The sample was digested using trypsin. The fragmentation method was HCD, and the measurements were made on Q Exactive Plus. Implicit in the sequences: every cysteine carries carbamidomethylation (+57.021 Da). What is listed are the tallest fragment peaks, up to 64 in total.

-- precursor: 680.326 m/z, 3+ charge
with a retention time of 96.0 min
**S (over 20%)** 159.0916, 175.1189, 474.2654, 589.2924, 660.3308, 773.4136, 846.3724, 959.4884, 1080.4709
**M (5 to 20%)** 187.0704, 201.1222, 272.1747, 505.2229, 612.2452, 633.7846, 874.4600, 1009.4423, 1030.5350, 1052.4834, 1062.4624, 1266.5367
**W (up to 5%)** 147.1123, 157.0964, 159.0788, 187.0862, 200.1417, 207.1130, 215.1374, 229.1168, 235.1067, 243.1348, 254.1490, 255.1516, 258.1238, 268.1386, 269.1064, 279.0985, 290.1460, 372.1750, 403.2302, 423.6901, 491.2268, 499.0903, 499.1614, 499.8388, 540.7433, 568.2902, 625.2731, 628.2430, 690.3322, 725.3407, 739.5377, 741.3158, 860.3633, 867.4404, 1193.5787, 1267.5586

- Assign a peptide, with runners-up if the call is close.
  #1 QRPDAYDYAWLADALDR - almost certain, 99%

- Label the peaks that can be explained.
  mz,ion
159.0916,immonium W
175.1189,y1
187.0704,int(DA)
201.1222,int(LD-CO)
207.1130,int(AY-CO)
229.1168,int(LD)
235.1067,int(AY)
258.1238,int(AW)
268.1386,b2-NH3
279.0985,int(YD)
290.1460,y2
403.2302,y3
423.6901,b7^2
474.2654,y4
505.2229,b8^2
540.7433,b9^2
568.2902,b5
589.2924,y5
625.2731,b10-NH3^2
633.7846,b10^2
660.3308,y6
690.3322,b11^2
773.4136,y7
846.3724,b7
959.4884,y8
1009.4423,b8
1030.5350,y9
1052.4834,a9
1062.4624,b9-H2O
1080.4709,b9
1193.5787,y10
1266.5367,b10

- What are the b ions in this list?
  b5, b7, b8, b9, b10 and b11.